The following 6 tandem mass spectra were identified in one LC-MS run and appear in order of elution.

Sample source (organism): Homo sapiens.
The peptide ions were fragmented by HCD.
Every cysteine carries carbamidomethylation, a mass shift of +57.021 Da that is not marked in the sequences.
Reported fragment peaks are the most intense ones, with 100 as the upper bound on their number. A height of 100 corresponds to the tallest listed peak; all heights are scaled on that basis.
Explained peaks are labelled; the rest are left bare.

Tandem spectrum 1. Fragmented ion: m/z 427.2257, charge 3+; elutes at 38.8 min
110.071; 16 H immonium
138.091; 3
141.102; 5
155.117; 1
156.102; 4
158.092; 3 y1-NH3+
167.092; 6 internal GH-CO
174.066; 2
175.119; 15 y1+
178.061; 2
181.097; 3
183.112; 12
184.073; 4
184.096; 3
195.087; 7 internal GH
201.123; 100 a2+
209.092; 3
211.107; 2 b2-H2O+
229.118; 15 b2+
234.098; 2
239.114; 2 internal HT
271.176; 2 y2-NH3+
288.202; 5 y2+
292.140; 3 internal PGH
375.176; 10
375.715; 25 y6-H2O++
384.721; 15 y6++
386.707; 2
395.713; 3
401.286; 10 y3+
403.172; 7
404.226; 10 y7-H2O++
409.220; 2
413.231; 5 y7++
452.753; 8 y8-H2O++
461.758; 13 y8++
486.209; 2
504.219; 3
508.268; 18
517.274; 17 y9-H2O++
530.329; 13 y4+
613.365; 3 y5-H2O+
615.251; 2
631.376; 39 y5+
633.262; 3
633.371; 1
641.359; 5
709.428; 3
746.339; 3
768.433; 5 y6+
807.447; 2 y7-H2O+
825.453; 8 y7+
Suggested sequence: DLEPGHTELLR (0.99)
Intensity explained: 76% | Residues whose order the peaks leave open: D1-L2

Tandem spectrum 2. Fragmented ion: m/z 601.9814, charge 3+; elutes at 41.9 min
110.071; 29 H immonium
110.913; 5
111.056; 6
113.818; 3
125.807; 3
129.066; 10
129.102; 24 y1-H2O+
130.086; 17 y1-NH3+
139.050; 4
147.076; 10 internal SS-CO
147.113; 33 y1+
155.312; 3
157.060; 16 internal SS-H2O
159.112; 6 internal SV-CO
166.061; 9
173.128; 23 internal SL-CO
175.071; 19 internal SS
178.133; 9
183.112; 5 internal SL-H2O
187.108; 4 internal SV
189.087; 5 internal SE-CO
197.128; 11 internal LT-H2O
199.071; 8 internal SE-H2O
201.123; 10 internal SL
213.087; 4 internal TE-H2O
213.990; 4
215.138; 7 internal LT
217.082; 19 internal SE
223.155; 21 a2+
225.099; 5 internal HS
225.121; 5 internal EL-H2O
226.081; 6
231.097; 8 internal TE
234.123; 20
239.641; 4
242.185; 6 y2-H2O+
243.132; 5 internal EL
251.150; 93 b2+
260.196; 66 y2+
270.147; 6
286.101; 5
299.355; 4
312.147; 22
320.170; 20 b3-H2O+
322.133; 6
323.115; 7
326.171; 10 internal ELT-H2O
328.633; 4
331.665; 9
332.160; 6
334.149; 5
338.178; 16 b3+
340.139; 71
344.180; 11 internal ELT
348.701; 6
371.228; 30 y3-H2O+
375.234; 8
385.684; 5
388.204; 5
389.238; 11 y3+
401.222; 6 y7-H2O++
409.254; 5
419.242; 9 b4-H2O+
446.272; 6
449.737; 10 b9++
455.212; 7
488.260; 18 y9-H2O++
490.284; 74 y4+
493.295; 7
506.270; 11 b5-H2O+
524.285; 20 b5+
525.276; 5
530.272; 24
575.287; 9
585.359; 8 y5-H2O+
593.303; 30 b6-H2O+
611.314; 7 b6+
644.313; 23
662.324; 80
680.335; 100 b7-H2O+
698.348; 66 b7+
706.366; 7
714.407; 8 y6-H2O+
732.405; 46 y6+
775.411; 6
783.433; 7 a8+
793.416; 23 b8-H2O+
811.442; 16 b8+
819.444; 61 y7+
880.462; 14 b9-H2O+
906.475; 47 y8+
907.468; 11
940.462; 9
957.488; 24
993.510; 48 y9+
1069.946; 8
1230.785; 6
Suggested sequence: LHSVSSSLSSSELTELK (0.99)
Intensity explained: 71% | Residues whose order the peaks leave open: L1-H2, V4-S5, E12-L13

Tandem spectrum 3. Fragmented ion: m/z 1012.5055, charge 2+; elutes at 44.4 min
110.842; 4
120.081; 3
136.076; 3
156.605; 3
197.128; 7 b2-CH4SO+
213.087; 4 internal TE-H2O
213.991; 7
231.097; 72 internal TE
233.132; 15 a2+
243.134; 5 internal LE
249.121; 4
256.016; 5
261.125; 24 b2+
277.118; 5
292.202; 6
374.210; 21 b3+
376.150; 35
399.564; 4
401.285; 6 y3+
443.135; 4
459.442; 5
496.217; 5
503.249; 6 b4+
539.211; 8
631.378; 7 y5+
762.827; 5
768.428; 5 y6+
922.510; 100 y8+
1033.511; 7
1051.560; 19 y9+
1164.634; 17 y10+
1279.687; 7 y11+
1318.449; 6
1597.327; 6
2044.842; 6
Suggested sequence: M[Oxidation]LLEQNDLEPGHTELLR (0.99)
Intensity explained: 70% | Residues whose order the peaks leave open: M1-L2, Q5-N6, P10-G11, T13-E14, L15-R17

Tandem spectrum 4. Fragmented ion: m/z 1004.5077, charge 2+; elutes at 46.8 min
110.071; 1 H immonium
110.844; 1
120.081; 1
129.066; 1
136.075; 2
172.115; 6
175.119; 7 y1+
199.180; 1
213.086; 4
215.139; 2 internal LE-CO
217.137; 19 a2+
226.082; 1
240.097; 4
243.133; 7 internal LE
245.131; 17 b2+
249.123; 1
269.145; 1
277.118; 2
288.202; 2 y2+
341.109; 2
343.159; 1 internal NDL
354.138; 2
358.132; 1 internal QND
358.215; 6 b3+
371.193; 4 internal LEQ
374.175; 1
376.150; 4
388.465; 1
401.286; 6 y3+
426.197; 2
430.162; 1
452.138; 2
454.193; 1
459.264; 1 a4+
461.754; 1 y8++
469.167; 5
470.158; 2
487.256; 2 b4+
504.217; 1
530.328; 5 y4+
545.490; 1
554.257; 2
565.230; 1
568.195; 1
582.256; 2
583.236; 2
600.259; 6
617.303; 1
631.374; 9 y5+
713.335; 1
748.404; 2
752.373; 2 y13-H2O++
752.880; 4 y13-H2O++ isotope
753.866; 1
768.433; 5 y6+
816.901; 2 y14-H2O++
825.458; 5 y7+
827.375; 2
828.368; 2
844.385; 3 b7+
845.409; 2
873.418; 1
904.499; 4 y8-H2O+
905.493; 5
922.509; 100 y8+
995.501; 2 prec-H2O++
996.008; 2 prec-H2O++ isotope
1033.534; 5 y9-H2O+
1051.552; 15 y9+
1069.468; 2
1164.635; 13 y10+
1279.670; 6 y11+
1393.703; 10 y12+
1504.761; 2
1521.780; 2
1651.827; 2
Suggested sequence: MLLEQNDLEPGHTELLR (0.99)
Intensity explained: 75% | Residues whose order the peaks leave open: M1-L2

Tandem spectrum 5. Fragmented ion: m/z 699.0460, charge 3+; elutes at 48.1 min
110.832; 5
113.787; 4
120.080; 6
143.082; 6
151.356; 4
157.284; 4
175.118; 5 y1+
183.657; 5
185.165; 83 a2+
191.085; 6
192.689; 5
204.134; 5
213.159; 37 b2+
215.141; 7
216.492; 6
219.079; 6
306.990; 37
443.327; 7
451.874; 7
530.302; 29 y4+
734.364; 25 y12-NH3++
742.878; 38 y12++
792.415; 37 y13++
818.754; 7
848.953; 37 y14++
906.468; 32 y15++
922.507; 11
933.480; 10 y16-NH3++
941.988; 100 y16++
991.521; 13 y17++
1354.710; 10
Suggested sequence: LVADLVQEVQQARDLQNR (0.90)
Intensity explained: 75% | Residues whose order the peaks leave open: Q7-D14, L15-N17

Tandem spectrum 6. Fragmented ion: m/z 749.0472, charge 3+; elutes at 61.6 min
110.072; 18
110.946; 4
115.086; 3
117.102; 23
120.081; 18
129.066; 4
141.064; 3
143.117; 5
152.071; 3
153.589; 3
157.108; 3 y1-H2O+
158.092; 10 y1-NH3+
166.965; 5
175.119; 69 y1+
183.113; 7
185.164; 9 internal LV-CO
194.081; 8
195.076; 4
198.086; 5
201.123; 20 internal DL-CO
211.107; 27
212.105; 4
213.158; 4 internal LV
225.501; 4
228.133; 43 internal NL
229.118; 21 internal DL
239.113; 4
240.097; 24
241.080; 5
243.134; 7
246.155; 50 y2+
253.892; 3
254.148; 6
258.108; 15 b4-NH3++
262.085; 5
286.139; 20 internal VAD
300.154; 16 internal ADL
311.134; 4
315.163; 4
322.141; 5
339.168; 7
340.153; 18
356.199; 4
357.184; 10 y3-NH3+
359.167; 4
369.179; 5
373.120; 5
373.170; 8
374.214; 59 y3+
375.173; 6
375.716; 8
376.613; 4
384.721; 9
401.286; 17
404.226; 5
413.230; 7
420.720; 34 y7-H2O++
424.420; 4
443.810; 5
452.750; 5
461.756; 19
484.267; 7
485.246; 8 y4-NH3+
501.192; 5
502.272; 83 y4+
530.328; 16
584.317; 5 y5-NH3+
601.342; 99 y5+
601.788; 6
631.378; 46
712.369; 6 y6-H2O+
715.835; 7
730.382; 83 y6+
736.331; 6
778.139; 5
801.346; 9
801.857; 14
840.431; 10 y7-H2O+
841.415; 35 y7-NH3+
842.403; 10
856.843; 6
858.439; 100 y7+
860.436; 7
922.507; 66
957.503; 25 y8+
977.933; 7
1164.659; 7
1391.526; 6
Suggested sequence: RSCQMNLVADLVQEVQQAR (0.90)
Intensity explained: 59% | Residues whose order the peaks leave open: R1-L11